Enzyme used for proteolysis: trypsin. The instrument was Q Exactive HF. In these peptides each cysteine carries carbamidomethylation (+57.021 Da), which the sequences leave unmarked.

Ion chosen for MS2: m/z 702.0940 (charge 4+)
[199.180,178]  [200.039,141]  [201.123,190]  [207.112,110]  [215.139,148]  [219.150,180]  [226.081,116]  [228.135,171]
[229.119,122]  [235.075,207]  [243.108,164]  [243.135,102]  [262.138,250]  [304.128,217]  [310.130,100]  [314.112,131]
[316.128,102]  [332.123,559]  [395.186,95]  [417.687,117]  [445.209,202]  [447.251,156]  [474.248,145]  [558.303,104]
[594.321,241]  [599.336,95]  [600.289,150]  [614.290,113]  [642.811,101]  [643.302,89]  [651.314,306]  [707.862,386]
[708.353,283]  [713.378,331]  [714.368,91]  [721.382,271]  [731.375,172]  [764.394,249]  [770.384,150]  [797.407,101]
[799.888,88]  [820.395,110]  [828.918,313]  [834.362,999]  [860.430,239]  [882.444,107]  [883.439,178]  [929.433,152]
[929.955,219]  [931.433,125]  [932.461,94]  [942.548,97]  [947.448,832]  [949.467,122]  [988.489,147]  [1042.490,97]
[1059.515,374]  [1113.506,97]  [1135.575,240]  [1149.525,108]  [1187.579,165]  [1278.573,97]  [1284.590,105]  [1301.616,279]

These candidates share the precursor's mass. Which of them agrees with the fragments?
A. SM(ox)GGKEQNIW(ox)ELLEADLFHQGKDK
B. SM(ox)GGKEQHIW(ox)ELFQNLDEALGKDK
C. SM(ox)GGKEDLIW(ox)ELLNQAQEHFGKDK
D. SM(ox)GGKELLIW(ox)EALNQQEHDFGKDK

The answer is C. Number of matched b and y ions: 3 for A, 3 for B, 20 for C and 4 for D.

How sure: 90%
Peak labels: 201.123 (int(DL-28)) | 215.139 (int(EL-28)) | 228.135 (int(LN)) | 229.119 (int(DL)) | 235.075 (b2) | 243.108 (int(NQ)) | 243.135 (int(EL)) | 262.138 (y2) | 304.128 (int(W(ox)E-28)) | 314.112 (int(W(ox)E-18)) | 332.123 (int(W(ox)E)) | 417.687 (b8^2+) | 445.209 (int(IW(ox)E)) | 447.251 (y4) | 594.321 (y5) | 642.811 (y11-17^2+) | 651.314 (y11^2+) | 707.862 (y12^2+) | 713.378 (y6-18) | 714.368 (y6-17) | 731.375 (y6) | 764.394 (y13^2+) | 820.395 (y14-17^2+) | 828.918 (y14^2+) | 834.362 (b8) | 860.430 (y7) | 929.433 (b9-18) | 929.955 (y15^2+) | 947.448 (b9) | 988.489 (y8) | 1042.490 (y9-17) | 1059.515 (y9) | 1149.525 (b10) | 1187.579 (y10) | 1278.573 (b11) | 1284.590 (y11-17) | 1301.616 (y11)